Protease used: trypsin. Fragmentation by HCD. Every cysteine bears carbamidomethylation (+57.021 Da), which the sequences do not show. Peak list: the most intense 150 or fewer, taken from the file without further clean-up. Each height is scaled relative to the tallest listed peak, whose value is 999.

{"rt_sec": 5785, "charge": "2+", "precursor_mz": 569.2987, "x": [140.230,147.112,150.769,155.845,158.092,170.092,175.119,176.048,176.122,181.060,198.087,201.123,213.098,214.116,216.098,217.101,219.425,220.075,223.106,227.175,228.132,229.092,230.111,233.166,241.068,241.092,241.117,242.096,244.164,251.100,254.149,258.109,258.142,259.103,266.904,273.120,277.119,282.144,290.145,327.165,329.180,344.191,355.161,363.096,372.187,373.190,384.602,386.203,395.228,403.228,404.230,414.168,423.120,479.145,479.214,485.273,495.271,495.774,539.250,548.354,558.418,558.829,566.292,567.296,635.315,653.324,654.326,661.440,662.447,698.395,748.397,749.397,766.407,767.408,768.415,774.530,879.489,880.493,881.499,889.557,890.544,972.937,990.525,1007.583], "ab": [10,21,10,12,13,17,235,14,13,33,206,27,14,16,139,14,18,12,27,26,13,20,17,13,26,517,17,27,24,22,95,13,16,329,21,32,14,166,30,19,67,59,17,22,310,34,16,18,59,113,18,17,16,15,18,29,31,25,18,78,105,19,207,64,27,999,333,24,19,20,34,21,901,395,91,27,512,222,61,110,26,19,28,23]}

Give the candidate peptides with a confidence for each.
(carb)-SQLLSYIDR
Assignment confidence: secure, 99%
Close rivals: none

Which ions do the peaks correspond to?
158.092 → y1-NH3
175.119 → y1
176.122 → y1 13C
201.123 → LS internal
223.106 → SY-CO internal
227.175 → LL internal
241.092 → b2-H2O
242.096 → b2-H2O 13C
251.100 → SY internal
259.103 → b2
273.120 → y2-NH3
290.145 → y2
327.165 → y5++
344.191 → a3
355.161 → b3-NH3
372.187 → b3
373.190 → b3 13C
386.203 → y3-NH3
403.228 → y3
404.230 → y3 13C
479.214 → SYID internal
485.273 → b4
495.271 → y8-H2O++
495.774 → y8-H2O++ 13C
566.292 → y4
567.296 → y4 13C
635.315 → y5-H2O
653.324 → y5
654.326 → y5 13C
748.397 → y6-H2O
749.397 → y6-H2O 13C
766.407 → y6
767.408 → y6 13C
768.415 → y6 13C2
879.489 → y7
880.493 → y7 13C
881.499 → y7 13C2
990.525 → y8-NH3

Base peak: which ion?
m/z 653.324: y5, the last 5 residues (SYIDR), charge 1+.

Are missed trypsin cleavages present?
Zero.

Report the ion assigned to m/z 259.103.
The peak at m/z 259.103 is b2: the first 2 residues (SQ), charge 1+.